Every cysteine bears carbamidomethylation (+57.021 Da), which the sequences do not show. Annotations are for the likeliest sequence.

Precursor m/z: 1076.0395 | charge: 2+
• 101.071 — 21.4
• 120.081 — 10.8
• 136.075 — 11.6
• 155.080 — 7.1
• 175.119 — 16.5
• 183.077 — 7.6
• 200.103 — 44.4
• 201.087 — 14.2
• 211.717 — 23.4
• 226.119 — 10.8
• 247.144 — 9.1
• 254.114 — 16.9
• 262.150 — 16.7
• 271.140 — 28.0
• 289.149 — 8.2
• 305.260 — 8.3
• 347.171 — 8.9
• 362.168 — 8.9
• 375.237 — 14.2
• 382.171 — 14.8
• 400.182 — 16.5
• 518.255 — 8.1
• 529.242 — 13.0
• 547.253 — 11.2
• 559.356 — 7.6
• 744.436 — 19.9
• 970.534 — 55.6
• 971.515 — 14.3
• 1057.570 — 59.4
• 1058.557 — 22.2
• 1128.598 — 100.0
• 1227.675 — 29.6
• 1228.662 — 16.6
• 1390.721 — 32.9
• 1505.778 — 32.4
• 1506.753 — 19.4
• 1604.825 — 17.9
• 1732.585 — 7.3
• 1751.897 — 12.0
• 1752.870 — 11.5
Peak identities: imm Q 101.071, imm F 120.081, imm Y 136.075, y1 175.119, b2-18 183.077, int. AQ 200.103, b2 201.087, int. FV 247.144, b3-18 254.114, y2 262.150, int. AAQ 271.140, int. AQF 347.171, y3 375.237, b4-18 382.171, b4 400.182, b5-18 529.242, b5 547.253, y5 559.356, y7 744.436, y9 970.534, y10 1057.570, y11 1128.598, y12 1227.675, y13 1390.721, y14 1505.778, y15 1604.825, y16 1751.897
Peptide matches:
* EAAQFVDYVASPEGQAILSR (confidence 0.99)
PTMs: none
Elemental formula: C95H147N25O32
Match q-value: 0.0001
Protein match: ABC-type transporter, periplasmic component: MolT family (modA, Q0KDU6)
Position in protein: 232-251
Organism: Cupriavidus necator
Measured neutral mass: 2150.064 Da

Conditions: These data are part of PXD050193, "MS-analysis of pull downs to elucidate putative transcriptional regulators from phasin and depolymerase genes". Species of origin: Cupriavidus necator H16. Conditions of this sample: strain: Re2058/pCB113 (derived from H16); material: promoter pull-down eluate from crude protein extract; medium: mineral salts medium with canola oil and urea; treatment: promoter DNA pull-down. The proteins underwent trypsin digestion. The instrument was Q Exactive HF. Note that fragments of known charge are reported as if singly charged.